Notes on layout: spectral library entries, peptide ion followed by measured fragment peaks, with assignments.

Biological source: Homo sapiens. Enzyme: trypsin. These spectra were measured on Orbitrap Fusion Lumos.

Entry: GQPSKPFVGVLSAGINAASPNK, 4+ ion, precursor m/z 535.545
129.0660 17 int. AG
129.1024 21 y1-H2O
141.0660 9
152.0343 21
158.0925 12 a2
169.0609 56 b2-NH3
186.0874 71 b2
201.1232 11 int. LS
299.0616 19
313.1868 23 int. PSK
358.2083 62 y3
392.7394 18
427.2310 10 y4-H2O
445.2404 49 y4
497.7901 12
500.2871 14 int. PFVGV
516.2778 60 y5
570.8246 10
587.3148 51 y6
613.3716 13 int. PFVGVL
656.3779 20 int. PSKPFV
684.3293 14 y7-NH3
701.3574 100 y7
713.3991 19
719.9049 10 b15 2+
770.4240 10
812.4679 40
814.4426 15 y8
826.4846 11
854.4394 14 y9-NH3
869.4901 11
871.4637 58 y9
898.4788 11 b9
913.5289 9
925.5579 13
942.5005 29 y10
997.5469 12 b10
1029.5320 40 y11
1140.6412 27
1142.6328 13
Probability correct: 99%